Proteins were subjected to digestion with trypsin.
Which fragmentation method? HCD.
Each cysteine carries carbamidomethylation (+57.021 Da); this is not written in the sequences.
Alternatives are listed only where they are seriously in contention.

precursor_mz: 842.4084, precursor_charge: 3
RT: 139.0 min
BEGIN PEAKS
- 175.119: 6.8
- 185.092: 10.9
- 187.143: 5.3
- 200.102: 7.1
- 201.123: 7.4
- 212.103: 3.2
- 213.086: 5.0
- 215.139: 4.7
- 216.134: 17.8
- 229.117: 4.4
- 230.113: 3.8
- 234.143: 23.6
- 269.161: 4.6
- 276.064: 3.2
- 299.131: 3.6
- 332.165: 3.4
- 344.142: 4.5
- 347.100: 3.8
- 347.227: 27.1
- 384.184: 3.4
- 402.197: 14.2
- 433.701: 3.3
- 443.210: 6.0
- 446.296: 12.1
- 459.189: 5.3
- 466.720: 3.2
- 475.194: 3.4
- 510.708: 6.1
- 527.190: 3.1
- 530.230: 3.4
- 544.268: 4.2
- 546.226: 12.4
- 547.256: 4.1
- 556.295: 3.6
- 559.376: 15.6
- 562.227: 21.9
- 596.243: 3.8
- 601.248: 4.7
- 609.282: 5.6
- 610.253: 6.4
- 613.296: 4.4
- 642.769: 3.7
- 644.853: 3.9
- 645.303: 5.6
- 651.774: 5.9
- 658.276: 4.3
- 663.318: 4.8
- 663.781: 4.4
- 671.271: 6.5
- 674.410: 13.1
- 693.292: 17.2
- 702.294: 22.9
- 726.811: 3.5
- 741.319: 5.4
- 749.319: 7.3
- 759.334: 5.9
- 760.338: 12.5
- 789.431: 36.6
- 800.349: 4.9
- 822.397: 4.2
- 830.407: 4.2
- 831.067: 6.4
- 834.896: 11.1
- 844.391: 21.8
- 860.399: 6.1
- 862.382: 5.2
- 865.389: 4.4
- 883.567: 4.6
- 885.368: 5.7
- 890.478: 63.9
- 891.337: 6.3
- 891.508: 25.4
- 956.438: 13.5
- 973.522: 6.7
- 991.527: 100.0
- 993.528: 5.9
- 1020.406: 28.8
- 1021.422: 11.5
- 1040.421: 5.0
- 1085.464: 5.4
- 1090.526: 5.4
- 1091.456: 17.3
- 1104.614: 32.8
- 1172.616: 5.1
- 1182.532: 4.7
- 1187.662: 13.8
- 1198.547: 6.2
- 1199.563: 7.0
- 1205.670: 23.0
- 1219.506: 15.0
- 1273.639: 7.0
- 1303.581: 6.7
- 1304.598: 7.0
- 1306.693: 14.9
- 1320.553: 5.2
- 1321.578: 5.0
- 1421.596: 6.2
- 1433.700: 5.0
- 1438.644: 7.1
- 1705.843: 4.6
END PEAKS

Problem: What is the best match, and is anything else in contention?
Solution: SKADCPTMEAQTTLTTN(+0.98)DIVISK (99%)

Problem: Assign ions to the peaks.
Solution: internal AQ 200.102 | internal IS 201.123 | internal QT-H2O 212.103 | y4-NH3^2 215.139 | b2 216.134 | internal DI 229.117 | internal QT 230.113 | y2 234.143 | b3-H2O 269.161 | internal DC 276.064 | internal N(+0.98)DI 344.142 | internal ADC 347.100 | y3 347.227 | b4-H2O 384.184 | b4 402.197 | internal N(+0.98)DIV 443.210 | y4 446.296 | internal PTME 459.189 | internal KADC 475.194 | b9^2 510.708 | internal PTMEA 530.230 | b10^2 546.226 | y5 559.376 | b5 562.227 | b11-H2O^2 601.248 | b11^2 610.253 | y12-H2O^2 644.853 | b12-H2O^2 651.774 | y6 674.410 | b13-H2O^2 702.294 | b14-NH3^2 759.334 | y7 789.431 | y8 890.478 | y9-H2O 973.522 | y9 991.527 | b9 1020.406 | b10 1091.456 | y10 1104.614 | y11-H2O 1187.662 | y11 1205.670 | b11 1219.506 | y12 1306.693 | b12 1320.553 | b13 1421.596

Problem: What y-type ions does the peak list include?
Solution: y2, y3, y4, y5, y6, y7, y8, y9, y10, y11 and y12.

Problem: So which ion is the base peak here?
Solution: It is y9 at m/z 991.527: the last 9 residues (TTNDIVISK), charge 1+.